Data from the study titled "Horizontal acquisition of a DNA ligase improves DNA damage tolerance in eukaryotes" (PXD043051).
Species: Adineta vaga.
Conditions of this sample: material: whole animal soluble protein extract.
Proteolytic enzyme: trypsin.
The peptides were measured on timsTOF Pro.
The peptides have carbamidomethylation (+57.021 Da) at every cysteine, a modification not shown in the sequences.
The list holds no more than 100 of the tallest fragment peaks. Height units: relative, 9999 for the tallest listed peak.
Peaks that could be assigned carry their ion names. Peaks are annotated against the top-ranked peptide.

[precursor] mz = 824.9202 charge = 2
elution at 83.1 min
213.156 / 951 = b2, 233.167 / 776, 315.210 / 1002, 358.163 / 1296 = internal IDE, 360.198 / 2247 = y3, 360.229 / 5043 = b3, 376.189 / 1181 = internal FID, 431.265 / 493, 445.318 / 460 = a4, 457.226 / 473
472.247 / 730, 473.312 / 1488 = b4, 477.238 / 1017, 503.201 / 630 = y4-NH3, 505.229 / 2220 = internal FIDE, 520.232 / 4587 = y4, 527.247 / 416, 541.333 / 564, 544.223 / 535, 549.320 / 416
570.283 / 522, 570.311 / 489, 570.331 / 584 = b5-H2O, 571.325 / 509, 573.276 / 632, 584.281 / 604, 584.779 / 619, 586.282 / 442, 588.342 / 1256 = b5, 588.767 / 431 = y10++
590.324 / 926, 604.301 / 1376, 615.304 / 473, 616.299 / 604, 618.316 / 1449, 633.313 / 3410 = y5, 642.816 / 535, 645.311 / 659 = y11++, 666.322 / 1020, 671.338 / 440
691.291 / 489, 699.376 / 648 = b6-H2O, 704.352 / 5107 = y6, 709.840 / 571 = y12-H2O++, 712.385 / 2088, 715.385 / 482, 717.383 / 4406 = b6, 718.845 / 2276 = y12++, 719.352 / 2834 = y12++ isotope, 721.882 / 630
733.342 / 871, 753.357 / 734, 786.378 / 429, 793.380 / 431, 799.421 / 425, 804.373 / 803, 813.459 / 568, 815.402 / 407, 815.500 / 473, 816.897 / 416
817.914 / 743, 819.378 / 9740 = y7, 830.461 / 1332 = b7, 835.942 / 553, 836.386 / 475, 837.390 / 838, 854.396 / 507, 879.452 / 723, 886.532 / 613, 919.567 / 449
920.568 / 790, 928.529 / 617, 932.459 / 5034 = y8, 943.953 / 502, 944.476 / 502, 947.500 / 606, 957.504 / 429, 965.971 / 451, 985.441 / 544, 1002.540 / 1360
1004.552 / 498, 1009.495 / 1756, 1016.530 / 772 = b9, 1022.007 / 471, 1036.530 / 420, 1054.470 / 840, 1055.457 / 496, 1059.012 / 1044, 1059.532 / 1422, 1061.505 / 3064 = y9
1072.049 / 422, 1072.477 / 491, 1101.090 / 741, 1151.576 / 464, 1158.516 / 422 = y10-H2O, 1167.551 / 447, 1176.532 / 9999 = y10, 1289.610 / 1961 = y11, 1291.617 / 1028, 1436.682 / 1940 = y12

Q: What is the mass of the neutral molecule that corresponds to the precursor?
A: 1647.826 Da; that is (m/z − 1.00728) times 2.

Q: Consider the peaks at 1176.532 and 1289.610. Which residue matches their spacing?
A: With a residue mass of 113.084, leucine or isoleucine (L/I) matches the gap of 113.078.

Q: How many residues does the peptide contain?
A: Residue count: 14.

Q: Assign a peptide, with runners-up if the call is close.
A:
* IVFIDEIDALCGQR (confidence 99%)

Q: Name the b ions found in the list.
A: b2, b3, b4, b5, b6, b7 and b9.

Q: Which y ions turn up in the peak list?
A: y3, y4, y5, y6, y7, y8, y9, y10, y11 and y12.

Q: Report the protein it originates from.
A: Vesicle-fusing ATPase (EDS130_LOCUS26393, A0A814XTY2, Adineta ricciae), residues 245 to 258; number of other genes with the same peptide: 19.

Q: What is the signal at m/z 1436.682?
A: The annotation at m/z 1436.682 is y12, which stands for the last 12 residues (FIDEIDALCGQR), charge 1+.